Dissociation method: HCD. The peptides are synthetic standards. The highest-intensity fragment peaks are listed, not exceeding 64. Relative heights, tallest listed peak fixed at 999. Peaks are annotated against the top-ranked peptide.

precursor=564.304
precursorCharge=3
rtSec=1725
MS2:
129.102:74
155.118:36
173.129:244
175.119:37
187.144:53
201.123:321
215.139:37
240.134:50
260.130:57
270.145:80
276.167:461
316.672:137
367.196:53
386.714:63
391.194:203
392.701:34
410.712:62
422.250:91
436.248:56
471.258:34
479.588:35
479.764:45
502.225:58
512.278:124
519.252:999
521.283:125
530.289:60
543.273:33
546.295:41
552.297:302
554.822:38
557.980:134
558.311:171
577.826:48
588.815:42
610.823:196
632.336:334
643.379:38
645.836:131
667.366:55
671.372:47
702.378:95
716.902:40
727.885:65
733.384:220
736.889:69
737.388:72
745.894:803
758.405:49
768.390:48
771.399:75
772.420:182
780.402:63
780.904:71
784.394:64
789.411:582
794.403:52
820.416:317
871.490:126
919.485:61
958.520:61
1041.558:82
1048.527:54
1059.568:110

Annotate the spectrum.
y_4 = 519.252 | y_13++ = 745.894 | y_14++ = 789.411 | y_2 = 276.167 | y_5 = 632.336 | b_2 = 201.123 | y_7 = 820.416 | a_2 = 173.129 | y_6 = 733.384 | y_3 = 391.194 | b_7 = 772.420 | y_5++ = 316.672 | y_11++ = 645.836 | b_8 = 871.490 | b_10-H2O++ = 521.283 | b_10 = 1059.568 | y_12++ = 702.378 | b_10-H2O = 1041.558 | b_3-H2O = 270.145 | y_13-NH3++ = 737.388 | y_14-NH3++ = 780.904 | y_13-H2O++ = 736.889 | y_14-H2O++ = 780.402 | b_7++ = 386.714 | y_7++ = 410.712 | y_8 = 919.485 | b_9 = 958.520 | b_10++ = 530.289 | y_4-NH3 = 502.225 | y_4++ = 260.130 | b_8++ = 436.248 | y_9 = 1048.527 | y_6++ = 367.196 | int TI-CO = 187.144 | b_11-H2O++ = 577.826 | b_9++ = 479.764 | y_10++ = 588.815 | b_6 = 643.379 | y_1 = 175.119 | int TI = 215.139 | int NKEV = 471.258

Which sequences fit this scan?
#1 LSSLNKEVSTIQDTR | 99%